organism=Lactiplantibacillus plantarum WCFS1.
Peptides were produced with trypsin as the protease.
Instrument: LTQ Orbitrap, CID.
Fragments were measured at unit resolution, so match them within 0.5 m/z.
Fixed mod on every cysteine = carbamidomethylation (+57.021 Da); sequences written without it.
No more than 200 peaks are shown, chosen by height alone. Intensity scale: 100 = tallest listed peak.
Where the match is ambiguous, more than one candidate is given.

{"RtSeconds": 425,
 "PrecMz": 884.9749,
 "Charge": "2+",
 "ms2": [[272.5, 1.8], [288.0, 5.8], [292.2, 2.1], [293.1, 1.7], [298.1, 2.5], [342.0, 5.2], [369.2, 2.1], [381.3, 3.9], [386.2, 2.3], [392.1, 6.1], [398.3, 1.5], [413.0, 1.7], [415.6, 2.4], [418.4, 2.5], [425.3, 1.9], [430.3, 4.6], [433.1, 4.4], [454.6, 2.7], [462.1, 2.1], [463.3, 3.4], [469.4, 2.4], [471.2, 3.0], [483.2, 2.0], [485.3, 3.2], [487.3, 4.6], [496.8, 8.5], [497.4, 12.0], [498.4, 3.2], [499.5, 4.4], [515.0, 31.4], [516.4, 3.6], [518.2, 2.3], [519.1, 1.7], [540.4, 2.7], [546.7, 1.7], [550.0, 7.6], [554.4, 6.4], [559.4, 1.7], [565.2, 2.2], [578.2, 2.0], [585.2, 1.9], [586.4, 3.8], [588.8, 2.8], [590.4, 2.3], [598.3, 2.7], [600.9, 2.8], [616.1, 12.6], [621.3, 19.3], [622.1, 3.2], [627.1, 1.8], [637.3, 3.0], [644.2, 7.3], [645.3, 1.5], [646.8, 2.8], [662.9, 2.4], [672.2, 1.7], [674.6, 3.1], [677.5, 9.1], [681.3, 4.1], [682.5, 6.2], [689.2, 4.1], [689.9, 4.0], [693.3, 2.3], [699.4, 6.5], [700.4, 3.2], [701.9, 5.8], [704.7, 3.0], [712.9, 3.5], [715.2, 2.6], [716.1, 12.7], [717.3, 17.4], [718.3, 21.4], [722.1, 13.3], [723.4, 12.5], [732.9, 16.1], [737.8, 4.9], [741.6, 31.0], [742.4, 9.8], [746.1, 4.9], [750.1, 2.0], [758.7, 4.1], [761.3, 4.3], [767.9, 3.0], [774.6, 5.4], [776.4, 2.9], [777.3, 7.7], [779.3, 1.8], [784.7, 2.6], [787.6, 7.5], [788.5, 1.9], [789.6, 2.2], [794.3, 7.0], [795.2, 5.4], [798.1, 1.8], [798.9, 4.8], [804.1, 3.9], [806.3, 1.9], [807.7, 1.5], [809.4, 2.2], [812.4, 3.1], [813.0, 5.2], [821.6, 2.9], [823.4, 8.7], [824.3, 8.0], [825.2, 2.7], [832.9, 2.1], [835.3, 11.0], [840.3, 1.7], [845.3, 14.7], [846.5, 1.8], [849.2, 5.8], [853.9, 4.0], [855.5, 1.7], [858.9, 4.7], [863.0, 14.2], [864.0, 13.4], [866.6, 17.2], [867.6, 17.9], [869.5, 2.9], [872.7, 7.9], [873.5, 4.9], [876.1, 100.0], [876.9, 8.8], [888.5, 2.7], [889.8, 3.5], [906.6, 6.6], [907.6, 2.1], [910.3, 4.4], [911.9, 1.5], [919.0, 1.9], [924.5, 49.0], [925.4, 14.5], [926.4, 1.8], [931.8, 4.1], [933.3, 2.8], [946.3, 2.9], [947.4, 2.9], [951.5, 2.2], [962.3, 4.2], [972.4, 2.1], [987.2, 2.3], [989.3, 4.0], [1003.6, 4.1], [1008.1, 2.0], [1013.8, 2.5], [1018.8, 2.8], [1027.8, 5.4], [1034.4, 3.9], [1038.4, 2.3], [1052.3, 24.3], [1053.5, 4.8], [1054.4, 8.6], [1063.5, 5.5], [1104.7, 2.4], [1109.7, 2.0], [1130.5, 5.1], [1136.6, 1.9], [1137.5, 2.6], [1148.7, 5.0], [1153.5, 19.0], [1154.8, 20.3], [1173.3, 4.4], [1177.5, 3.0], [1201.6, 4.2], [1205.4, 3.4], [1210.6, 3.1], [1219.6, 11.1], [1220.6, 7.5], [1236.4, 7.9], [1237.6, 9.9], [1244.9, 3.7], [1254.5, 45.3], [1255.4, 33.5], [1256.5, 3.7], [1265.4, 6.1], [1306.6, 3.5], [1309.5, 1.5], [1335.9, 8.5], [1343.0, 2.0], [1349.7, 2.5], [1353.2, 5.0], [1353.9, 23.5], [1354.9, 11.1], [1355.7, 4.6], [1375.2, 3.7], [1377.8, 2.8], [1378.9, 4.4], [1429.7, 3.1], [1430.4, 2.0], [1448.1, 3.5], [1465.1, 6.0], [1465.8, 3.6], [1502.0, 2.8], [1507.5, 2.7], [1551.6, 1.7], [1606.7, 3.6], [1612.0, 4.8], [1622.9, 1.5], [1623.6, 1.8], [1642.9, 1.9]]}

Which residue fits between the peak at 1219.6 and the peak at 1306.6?
The observed gap, 87.0, agrees with the residue mass of serine (S), 87.0.

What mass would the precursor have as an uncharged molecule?
That works out to 1767.935 Da: (m/z − 1.00728) × 2.

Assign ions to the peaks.
* 392.1 = y(4)
* 550.0 = y(6)
* 621.3 = y(7)
* 722.1 = y(8)
* 823.4 = y(9)
* 924.5 = y(10)
* 1052.3 = y(11)
* 1153.5 = y(12)
* 1254.5 = y(13)
* 677.5 = y(14)++
* 741.6 = y(15)++
* 515.0 = b(5)
* 616.1 = b(6)
* 717.3 = b(7)
* 845.3 = b(8)
* 946.3 = b(9)
* 1219.6 = b(12)
* 1306.6 = b(13)
* 1034.4 = y(11)-H2O
* 598.3 = b(6)-H2O
* 1130.5 = b(11)-H2O
* 1201.6 = b(12)-H2O
* 876.1 = p-H2O++
* 622.1 = y(7) iso1
* 846.5 = b(8) iso1
* 925.4 = y(10) iso1
* 1053.5 = y(11) iso1
* 1220.6 = b(12) iso1
* 1255.4 = y(13) iso1

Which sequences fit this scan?
TGEKVTTKTTTASASSAK, confident, 99%

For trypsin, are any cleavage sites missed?
Total missed: 2 (after K4 and K8).

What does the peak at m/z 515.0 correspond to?
Ion b(5) is the peak at m/z 515.0: the first 5 residues (TGEKV), charge 1+.